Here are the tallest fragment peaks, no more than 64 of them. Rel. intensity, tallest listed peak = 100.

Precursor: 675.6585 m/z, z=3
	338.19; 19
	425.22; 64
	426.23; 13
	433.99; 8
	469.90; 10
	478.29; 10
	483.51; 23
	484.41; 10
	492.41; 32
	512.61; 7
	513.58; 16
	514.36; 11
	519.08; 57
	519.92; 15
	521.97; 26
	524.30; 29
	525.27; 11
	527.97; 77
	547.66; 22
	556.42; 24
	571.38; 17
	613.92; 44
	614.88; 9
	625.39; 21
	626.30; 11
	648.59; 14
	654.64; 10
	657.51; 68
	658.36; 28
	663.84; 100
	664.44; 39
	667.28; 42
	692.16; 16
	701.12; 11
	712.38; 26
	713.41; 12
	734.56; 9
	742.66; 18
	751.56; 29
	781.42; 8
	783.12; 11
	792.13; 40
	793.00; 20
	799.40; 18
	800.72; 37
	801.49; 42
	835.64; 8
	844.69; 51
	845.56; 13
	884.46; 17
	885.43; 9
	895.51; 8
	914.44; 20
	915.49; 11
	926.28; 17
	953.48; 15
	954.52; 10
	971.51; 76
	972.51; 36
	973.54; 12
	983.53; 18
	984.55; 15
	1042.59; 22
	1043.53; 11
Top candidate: GGNGNGKDLAVAGDSSTVSYR [99%]
Elemental formula: C82H133N27O33 | Explained intensity: 69% | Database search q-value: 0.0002 | Taxon: Chlamydomonas reinhardtii | Observed mass: 2023.954 Da | Order not shown by the fragments: G1-D8, L9-A10
Ions assigned: 663.84 [y13^2+], 527.97 [b12^2+], 971.51 [y9], 657.51 [b15^2+], 425.22 [y3], 844.69 [b19^2+], 613.92 [b14^2+], 792.13 [b18-H2O^2+], 800.72 [b18^2+], 972.51 [y9 isotope], 492.41 [b11^2+], 751.56 [b17^2+], 524.30 [y4], 712.38 [y6], 521.97 [y10^2+], 556.42 [b13^2+], 1042.59 [y10], 625.39 [y5], 914.44 [y8], 338.19 [y2], 983.53 [b11], 799.40 [y7], 571.38 [y11^2+], 926.28 [b20^2+], 884.46 [b10], 953.48 [y9-H2O], 426.23 [y3 isotope], 713.41 [y6 isotope], 1043.53 [y10 isotope], 525.27 [y4 isotope], 701.12 [b16^2+], 915.49 [y8 isotope], 626.30 [y5 isotope], 954.52 [y9-H2O isotope], 885.43 [b10 isotope], 835.64 [b19-H2O^2+], 781.42 [y7-H2O], 433.99 [b10-H2O^2+]

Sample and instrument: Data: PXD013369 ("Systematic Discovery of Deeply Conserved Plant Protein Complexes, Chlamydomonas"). The sample was sourced from Chlamydomonas reinhardtii. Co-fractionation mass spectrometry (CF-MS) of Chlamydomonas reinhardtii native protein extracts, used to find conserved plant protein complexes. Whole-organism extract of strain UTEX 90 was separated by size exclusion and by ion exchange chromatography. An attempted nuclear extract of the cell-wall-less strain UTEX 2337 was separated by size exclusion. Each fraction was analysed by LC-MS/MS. Sample details: run type: fraction series; strain: UTEX 2337 (cell wall-less); material: whole cells; extract: nuclear extract (CelLytic PN kit); method: size exclusion fractionation (BioSep-SEC-s4000), Orbitrap Fusion; fraction: 27. The peptides come from proteins digested with trypsin. Fragment masses are of low resolution, good to about 0.5 m/z.